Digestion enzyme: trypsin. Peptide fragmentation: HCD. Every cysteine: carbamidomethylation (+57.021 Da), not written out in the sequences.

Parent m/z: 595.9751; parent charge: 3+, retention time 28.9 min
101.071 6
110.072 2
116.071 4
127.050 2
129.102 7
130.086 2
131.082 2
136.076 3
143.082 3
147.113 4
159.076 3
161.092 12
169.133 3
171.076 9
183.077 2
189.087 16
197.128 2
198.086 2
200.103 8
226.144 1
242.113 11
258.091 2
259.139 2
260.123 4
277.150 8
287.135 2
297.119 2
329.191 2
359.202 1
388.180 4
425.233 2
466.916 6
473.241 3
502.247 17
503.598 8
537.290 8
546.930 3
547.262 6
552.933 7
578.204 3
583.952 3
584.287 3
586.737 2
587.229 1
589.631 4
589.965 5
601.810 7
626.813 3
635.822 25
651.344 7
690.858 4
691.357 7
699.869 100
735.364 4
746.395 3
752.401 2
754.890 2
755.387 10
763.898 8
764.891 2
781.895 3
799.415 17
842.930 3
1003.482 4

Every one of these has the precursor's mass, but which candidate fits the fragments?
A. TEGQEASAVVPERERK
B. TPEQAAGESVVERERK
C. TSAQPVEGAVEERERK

C. b and y ions that find a matching peak: 3 for A, 3 for B and 12 for C.

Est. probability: 99%
Interpreted peaks: 147.113: y1 +K, 359.202: y5^2, 537.290: y9^2, 601.810: y10^2 +E, 651.344: y11^2 +V, 699.869: y12^2 +P, 763.898: y13^2 +Q, 799.415: y14^2 +A, 842.930: y15^2 +S, 189.087: b2 +TS, 260.123: b3 +A, 388.180: b4 +Q, 129.102: y1-18, 130.086: y1-17, 690.858: y12-18^2, 691.357: y12-17^2, 754.890: y13-18^2, 755.387: y13-17^2, 171.076: b2-18, 242.113: b3-18, 161.092: a2, 589.965: precursor-18^3, 131.082: SA-28 internal, 159.076: SA internal, 169.133: PV-28 internal, 197.128: PV internal, 200.103: AQ internal, 287.135: SAQ internal, 101.071: Q immonium